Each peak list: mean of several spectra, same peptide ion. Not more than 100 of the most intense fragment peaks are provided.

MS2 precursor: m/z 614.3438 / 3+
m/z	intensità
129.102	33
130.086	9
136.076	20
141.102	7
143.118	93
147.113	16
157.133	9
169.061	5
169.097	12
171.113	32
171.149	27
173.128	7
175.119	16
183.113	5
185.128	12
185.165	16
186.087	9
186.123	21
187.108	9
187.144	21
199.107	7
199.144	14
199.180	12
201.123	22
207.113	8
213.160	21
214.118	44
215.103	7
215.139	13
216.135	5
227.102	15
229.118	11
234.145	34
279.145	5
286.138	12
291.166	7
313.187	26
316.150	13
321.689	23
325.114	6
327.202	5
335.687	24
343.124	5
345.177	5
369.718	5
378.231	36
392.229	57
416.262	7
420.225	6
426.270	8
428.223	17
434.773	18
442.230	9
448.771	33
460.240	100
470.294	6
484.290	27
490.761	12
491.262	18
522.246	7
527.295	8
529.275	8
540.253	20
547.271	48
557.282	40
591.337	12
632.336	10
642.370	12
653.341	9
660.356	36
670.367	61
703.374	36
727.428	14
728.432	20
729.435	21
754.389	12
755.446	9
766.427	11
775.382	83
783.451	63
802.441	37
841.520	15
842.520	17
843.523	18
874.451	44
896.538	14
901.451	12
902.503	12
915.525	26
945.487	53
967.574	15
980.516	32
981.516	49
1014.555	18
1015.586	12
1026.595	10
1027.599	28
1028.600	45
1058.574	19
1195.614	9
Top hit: [Carbamidomethyl]-AYKHILIAVDLSPESK
Probability correct: 80%
Runners-up: AYKH[Carbamidomethyl]ILIAVDLSPESK 10%; AYK[Carbamidomethyl]HILIAVDLSPESK 5%
The peaks do not settle the modification site.
Peak annotations under the best match:
129.102 y1-18
130.086 y1-17
136.076 Imm-Y
143.118 int(AV-28)
147.113 y1
157.133 int(IA-28)
171.113 int(AV)
173.128 int(LS-28)
183.113 int(LS-18)
185.128 int(IA)
187.108 int(VD-28)
199.107 int(PE-28)
201.123 int(LS)
215.103 int(VD)
216.135 y2-18
227.102 int(PE)
229.118 int(DL)
234.145 y2
279.145 b4^2
286.138 int(AVD)
316.150 int(DLS)
335.687 b5^2
345.177 y3-18
392.229 b6^2
420.225 b3
442.230 y4-18
448.771 b7^2
460.240 y4
484.290 b8^2
540.253 b4-17
547.271 y5
557.282 b4
591.337 b10^2
642.370 a5
653.341 b5-17
660.356 y6
670.367 b5
755.446 a6
766.427 b6-17
775.382 y7
783.451 b6
874.451 y8
896.538 b7
945.487 y9
967.574 b8
1058.574 y10

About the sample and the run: The sample was taken from Escherichia coli. Ions fragmented via HCD.